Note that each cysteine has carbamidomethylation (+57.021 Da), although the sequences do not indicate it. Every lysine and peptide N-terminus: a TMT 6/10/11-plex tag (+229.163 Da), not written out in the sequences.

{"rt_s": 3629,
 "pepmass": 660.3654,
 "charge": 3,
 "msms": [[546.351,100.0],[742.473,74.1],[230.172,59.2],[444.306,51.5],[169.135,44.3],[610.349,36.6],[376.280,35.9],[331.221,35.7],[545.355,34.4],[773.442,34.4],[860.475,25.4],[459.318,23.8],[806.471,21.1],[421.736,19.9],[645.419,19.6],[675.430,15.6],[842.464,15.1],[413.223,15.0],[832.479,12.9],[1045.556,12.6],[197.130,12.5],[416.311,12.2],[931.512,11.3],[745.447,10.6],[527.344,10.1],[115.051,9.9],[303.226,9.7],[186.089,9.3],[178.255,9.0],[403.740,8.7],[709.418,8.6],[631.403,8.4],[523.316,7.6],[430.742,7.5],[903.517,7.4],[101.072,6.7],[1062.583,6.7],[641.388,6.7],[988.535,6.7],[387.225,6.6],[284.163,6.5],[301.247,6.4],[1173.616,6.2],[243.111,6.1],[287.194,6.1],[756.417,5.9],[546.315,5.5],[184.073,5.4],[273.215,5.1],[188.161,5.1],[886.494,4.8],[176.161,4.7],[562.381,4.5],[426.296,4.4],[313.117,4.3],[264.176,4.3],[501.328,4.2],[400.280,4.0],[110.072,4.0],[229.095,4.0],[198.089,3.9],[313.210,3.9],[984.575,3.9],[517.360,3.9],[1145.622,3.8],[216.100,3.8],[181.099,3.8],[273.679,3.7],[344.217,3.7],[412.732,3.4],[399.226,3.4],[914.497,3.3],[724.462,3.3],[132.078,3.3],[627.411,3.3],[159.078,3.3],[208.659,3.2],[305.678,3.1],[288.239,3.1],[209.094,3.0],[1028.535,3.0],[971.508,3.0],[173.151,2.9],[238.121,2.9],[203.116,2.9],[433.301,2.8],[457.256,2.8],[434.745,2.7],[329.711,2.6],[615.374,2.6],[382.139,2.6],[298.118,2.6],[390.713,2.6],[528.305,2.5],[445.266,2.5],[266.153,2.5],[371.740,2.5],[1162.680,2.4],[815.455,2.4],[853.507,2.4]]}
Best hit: TITNNSAGGQPVSM[Oxidation]K
Chance of being right: 99%
Formula: C77[13C]8H145N21[15N]2O28S
Precursor mass error: +9.3 ppm
Cleavages seen: 13 of 14
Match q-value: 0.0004
Organism: Desulfitobacterium hafniense
Order not shown by the fragments: none
Labelled peaks: y(3)-CH4SO at 546.351, y(5)-CH4SO at 742.473, tag ion at 230.172, b(2) at 444.306, y(3) at 610.349, y(1) at 376.280, b(1) at 331.221, b(3) at 545.355, b(5) at 773.442, b(6) at 860.475, y(2)-CH4SO at 459.318, y(5) at 806.471, y(4)-CH4SO at 645.419, b(6)-H2O at 842.464, a(6) at 832.479, b(9) at 1045.556, a(2) at 416.311, b(7) at 931.512, a(5) at 745.447, b(3)-H2O at 527.344, a(1) at 303.226, internal-AGG at 186.089, y(5)^2 at 403.740, y(4) at 709.418, y(2) at 523.316, a(7) at 903.517, immonium Q at 101.072, b(4)-H2O at 641.388, b(8) at 988.535, internal-PVS at 284.163, b(10) at 1173.616, internal-GGQ at 243.111, b(5)-NH3 at 756.417, b(2)-H2O at 426.296, internal-SAG-H2O at 198.089, y(8)-CH4SO at 984.575, a(3) at 517.360, a(10) at 1145.622, internal-SAG at 216.100, y(3)-CH4SO^2 at 273.679, y(3)^2 at 305.678, b(9)-NH3 at 1028.535, b(8)-NH3 at 971.508, internal-PVS-H2O at 266.153, y(5)-CH4SO^2 at 371.740

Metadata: The specimen is from Desulfitobacterium hafniense DCB-2. Sample details: strain: DCB-2; material: cells; extract: OFF-Gel peptide fraction; fraction: 12. The protein sample was treated with trypsin for digestion. Instrument: Orbitrap Fusion Lumos, HCD.